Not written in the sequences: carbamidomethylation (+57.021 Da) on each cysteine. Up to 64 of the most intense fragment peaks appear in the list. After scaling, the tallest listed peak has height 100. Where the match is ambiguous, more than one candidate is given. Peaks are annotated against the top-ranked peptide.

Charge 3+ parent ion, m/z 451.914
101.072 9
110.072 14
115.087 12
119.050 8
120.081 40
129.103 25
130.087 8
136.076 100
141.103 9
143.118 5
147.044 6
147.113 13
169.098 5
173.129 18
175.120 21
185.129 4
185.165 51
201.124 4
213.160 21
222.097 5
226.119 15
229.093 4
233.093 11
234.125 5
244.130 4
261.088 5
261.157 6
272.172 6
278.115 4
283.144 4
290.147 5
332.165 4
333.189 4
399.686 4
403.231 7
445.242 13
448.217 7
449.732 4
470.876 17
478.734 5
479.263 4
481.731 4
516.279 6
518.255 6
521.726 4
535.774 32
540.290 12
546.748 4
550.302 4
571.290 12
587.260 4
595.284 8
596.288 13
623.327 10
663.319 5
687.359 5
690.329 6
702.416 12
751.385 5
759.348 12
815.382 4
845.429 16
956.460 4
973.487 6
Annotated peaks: 185.17 a2; 120.08 immonium F; 535.77 y10²⁺; 129.10 y1-H2O; 213.16 b2; 845.43 y8; 110.07 immonium H; 147.11 y1; 571.29 y11²⁺; 101.07 immonium Q; 130.09 y1-NH3; 973.49 y9; 261.16 y2; 478.73 y9-NH3²⁺; 687.36 y6; 550.30 y5; 479.26 y4; 956.46 y9-NH3; 244.13 y2-NH3
Possible peptides: {"IVAPQSAHAAFNK": "very strong"}
Modifications: none; Chemical formula: C61H96N18O17; Calculated mass: 1352.7201 Da; Cleavages seen: 9 of 12; Source protein: Sphingosine-1-phosphate lyase 1 (SGPL1, O95470); Observed mass: 1352.720 Da

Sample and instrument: This one is from Homo sapiens. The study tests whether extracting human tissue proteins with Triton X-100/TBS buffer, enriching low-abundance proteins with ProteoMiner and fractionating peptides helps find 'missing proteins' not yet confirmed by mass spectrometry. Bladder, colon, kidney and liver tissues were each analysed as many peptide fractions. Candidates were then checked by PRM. Sample conditions: material: bladder tissue; method: LC-MS/MS, Q Exactive HF. The fragmentation method was HCD.